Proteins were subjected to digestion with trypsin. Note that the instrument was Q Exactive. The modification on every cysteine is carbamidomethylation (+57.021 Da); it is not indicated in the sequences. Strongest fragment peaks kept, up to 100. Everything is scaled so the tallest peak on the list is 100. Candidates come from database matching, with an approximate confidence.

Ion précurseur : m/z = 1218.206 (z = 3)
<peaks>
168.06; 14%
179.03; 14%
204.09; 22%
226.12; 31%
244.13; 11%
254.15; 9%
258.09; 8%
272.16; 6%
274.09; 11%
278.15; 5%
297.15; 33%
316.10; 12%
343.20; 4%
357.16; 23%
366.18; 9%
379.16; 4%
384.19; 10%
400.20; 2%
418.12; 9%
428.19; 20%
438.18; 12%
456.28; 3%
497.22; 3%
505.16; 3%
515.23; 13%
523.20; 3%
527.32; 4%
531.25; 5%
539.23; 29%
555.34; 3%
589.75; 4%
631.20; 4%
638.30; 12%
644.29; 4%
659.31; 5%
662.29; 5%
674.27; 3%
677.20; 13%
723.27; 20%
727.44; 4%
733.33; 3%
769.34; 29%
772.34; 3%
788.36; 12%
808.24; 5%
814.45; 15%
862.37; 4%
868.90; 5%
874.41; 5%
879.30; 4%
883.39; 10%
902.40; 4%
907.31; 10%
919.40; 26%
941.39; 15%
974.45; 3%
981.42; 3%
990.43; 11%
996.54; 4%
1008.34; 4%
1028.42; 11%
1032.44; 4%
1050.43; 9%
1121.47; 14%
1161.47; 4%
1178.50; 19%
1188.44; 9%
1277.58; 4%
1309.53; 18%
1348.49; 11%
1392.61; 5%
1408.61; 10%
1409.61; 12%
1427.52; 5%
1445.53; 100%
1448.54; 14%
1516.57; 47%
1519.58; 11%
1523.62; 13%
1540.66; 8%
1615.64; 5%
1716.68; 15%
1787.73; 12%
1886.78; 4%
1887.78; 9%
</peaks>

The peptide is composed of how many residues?
Peptide length = 33 residues.

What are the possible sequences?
{"MPQASFQEMGGM[Oxidation]VDKIVATVAPCCSGDMVTCMK": "85%"}

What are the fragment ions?
mz,ion
226.12,internal PQ
244.13,internal DK
254.15,internal VAT-H2O
272.16,internal VAT
278.15,y2
297.15,internal PQA
343.20,internal VDK
357.16,b3
384.19,internal PQAS
400.20,a4
418.12,internal PCC
428.19,b4
438.18,y3
456.28,internal VDKI
497.22,b5-H2O
505.16,internal PCCS
515.23,b5
531.25,internal PQASF
539.23,y4
638.30,y5
644.29,b6-H2O
659.31,internal PQASFQ
662.29,b6
677.20,internal PCCSGD
723.27,y12(2+)
769.34,y6
772.34,b7-H2O
919.40,b8
941.39,y8
1028.42,y9
1032.44,b9-H2O
1050.43,b9
1188.44,y10
1348.49,y11
1427.52,y12-H2O
1445.53,y12
1516.57,y13
1615.64,y14
1716.68,y15
1787.73,y16
1886.78,y17
1887.78,y17 iso1